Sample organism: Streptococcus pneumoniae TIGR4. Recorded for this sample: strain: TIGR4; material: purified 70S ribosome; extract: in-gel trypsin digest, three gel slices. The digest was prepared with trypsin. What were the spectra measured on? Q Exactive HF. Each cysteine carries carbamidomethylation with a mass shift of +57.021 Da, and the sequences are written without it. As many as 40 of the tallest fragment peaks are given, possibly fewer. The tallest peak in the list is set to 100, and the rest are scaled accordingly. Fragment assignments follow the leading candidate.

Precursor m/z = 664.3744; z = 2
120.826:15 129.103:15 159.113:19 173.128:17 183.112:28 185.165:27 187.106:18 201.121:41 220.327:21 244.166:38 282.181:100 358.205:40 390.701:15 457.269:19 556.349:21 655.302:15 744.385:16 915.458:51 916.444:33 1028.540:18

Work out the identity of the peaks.
159.113,internal SV-CO
173.128,a2
183.112,b2-H2O
187.106,internal SV
201.121,b2
244.166,y2
282.181,b3-H2O
358.205,y3
457.269,y4
556.349,y5
744.385,y7
915.458,y9
1028.540,y10

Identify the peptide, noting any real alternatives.
ISVIGNGMVVNPK
Probability: 0.99

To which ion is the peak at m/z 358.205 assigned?
For m/z 358.205, the assignment is y3: the last 3 residues (NPK), charge 1+.

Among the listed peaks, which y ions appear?
y2, y3, y4, y5, y7, y9 and y10.